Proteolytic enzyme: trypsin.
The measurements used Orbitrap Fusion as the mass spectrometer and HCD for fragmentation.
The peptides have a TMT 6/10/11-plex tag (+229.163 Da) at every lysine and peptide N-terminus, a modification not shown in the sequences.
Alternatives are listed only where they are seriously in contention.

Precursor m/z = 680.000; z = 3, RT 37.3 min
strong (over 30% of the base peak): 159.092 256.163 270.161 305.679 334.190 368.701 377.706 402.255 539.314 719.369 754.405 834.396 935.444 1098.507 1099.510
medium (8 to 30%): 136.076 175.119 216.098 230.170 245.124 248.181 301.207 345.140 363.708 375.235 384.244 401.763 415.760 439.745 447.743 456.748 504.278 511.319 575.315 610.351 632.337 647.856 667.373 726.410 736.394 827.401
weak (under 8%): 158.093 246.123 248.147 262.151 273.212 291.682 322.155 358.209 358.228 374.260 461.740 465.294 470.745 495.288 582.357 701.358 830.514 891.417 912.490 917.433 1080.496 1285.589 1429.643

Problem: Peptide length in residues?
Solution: Residues: 17.

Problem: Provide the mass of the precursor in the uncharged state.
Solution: (m/z − 1.00728) × 3 = 2036.978 Da.

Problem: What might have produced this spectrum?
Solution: ATHAGSWYTDSGAELSR - 99%

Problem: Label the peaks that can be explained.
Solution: 136.076 = immonium Y; 158.093 = y1-NH3; 159.092 = immonium W; 175.119 = y1; 216.098 = internal AGS; 230.170 = whole tag; 245.124 = y2-NH3; 262.151 = y2; 270.161 = b3++; 273.212 = a1; 301.207 = b1; 305.679 = b4++; 334.190 = b5++; 345.140 = internal SGAE; 358.209 = y3-NH3; 368.701 = b6-H2O++; 374.260 = a2; 375.235 = y3; 377.706 = b6++; 384.244 = b2-H2O; 402.255 = b2; 461.740 = b7-H2O++; 470.745 = b7++; 504.278 = y4; 511.319 = a3; 539.314 = b3; 575.315 = y5; 582.357 = a4; 610.351 = b4; 632.337 = y6; 667.373 = b5; 701.358 = y7-H2O; 719.369 = y7; 726.410 = a6; 736.394 = b6-H2O; 754.405 = b6; 834.396 = y8; 917.433 = y9-H2O; 935.444 = y9; 1080.496 = y10-H2O; 1098.507 = y10; 1099.510 = y10 M+1

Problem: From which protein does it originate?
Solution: Protein MEMO1 (dMEMO, Q9VG04), residues 6 to 22.